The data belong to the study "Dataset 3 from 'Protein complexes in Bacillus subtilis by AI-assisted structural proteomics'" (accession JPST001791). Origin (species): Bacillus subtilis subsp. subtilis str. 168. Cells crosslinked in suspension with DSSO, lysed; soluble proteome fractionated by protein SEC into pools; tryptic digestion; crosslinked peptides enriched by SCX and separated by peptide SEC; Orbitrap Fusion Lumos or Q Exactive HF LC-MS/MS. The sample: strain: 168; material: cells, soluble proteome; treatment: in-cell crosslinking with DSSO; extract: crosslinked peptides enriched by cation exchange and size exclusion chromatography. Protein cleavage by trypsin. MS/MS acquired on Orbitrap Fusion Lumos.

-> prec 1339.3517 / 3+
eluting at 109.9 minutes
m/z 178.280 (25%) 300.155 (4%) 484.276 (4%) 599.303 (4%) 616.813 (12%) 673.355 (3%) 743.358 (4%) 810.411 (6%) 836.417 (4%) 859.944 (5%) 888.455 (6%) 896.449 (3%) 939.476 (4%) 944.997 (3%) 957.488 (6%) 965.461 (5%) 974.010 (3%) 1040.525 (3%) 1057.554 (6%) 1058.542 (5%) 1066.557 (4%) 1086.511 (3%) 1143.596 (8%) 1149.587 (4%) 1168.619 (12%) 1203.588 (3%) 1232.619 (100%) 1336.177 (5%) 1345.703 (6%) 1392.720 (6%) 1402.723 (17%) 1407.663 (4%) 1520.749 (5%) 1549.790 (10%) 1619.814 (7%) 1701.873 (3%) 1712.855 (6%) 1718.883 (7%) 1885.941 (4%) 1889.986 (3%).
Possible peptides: {"EVALADGSTLTYDALVVGLGSVTAYFGIPGLEENSM[Oxidation]VLK": "highly likely"}
PTMs: oxidation on M36 | Molecular formula: C180H287N41O60S | Share of listed intensity explained: 73% | Cleavages seen: 17 of 38 | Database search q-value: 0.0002 | From protein: NADH dehydrogenase-like protein YjlD (yjlD, P80861) | Observed mass: 4015.033 Da | Order taken from the database: E1-A3, L4-A5, G7-S8, T9-L10, Y12-A14, G18-A24, P29-L31, E33-K39
Ion assignments:
836.417,y7+
965.461,y8+
1232.619,y11+
616.813,y11++
1345.703,y12+
673.355,y12++
1402.723,y13+
1549.790,y14+
1712.855,y15+
1149.587,y22++
300.155,b3+
484.276,b5+
599.303,b6+
743.358,b8+
957.488,b10+
1058.542,b11+
1407.663,b14+
1520.749,b15+
1619.814,b16+
1718.883,b17+
1168.619,y11-CH4SO+
1885.941,y37-NH3++
939.476,b10-H2O+
1040.525,b11-H2O+
1203.588,b12-H2O+